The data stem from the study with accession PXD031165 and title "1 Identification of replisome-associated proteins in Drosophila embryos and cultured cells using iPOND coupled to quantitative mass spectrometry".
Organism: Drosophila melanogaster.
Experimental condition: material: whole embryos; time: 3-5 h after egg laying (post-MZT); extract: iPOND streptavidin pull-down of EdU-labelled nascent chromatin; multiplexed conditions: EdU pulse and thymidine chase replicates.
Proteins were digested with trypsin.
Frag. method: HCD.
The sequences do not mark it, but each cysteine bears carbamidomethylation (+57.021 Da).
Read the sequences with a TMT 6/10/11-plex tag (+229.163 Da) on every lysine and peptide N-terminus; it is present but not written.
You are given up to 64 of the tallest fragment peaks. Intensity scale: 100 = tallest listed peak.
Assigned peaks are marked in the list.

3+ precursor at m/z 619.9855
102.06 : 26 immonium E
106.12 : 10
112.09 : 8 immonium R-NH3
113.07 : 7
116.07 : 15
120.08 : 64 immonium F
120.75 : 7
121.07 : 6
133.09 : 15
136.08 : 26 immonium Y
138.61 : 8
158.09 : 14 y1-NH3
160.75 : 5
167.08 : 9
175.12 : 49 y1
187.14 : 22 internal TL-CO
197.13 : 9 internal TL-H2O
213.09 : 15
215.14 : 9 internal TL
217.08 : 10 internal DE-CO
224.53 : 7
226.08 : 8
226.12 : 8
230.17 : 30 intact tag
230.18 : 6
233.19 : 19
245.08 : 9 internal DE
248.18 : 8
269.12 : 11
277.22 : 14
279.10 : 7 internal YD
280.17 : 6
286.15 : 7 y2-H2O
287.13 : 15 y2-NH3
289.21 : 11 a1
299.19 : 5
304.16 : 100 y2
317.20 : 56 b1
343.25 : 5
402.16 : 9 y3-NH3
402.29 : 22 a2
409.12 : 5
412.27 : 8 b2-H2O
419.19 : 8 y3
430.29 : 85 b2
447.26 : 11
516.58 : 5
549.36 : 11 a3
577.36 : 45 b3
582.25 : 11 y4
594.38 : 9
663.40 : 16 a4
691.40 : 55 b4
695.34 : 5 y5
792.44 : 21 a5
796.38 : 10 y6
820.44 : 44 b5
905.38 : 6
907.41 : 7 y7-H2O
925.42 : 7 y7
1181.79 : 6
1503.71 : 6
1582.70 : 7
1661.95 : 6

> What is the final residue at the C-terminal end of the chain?
Arginine (R).

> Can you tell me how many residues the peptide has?
Peptide length = 13 residues.

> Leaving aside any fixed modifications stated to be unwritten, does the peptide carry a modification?
No reportable modification.

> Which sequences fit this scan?
#1 SLFNEIETLYDER, probability 99%

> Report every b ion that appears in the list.
b1, b2, b3, b4 and b5.

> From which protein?
Paired amphipathic helix protein Sin3a (Sin3A, A0A0B4K765), residues 1235 to 1247.

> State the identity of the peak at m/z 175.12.
Peak m/z 175.12 -> y1: the last residue (R), charge 1+.

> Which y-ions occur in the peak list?
y1, y2, y3, y4, y5, y6 and y7.